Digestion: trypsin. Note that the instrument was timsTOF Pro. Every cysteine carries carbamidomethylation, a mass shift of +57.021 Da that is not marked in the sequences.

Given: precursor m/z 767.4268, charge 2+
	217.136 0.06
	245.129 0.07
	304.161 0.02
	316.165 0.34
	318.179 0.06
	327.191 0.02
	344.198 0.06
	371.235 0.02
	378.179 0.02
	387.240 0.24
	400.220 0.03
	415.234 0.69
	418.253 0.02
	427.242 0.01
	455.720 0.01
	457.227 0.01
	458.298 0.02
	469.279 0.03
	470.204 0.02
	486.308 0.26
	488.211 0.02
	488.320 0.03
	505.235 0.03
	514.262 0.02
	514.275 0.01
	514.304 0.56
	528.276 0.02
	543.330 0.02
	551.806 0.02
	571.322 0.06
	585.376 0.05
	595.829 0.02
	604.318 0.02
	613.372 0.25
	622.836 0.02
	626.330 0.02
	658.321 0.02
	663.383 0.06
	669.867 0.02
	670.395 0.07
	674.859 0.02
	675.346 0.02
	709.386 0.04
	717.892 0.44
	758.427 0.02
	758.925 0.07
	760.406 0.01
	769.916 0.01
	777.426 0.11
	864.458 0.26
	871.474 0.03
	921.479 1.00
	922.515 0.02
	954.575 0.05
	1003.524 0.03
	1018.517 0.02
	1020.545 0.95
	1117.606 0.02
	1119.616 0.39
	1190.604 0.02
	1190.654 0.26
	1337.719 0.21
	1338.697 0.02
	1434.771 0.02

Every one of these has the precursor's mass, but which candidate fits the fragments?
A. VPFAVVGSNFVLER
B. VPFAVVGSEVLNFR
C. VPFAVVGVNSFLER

A
Count of matched b and y ions: 19 for A, 15 for B and 16 for C.

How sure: confident, 99%
Annotation: {"245.129": "internal PF", "304.161": "y2", "316.165": "internal PFA", "318.179": "internal FAV", "344.198": "b3", "387.240": "a4", "400.220": "y3-NH3", "415.234": "b4", "486.308": "a5", "514.304": "b5", "571.322": "internal PFAVVG", "585.376": "a6", "595.829": "y11^2", "613.372": "b6", "663.383": "y5", "670.395": "b7", "709.386": "y13-NH3^2", "717.892": "y13^2", "758.427": "precursor-H2O^2", "760.406": "y6-NH3", "777.426": "y6", "864.458": "y7", "871.474": "b9", "921.479": "y8", "1003.524": "y9-NH3", "1020.545": "y9", "1117.606": "b11", "1119.616": "y10", "1190.654": "y11", "1337.719": "y12", "1434.771": "y13"}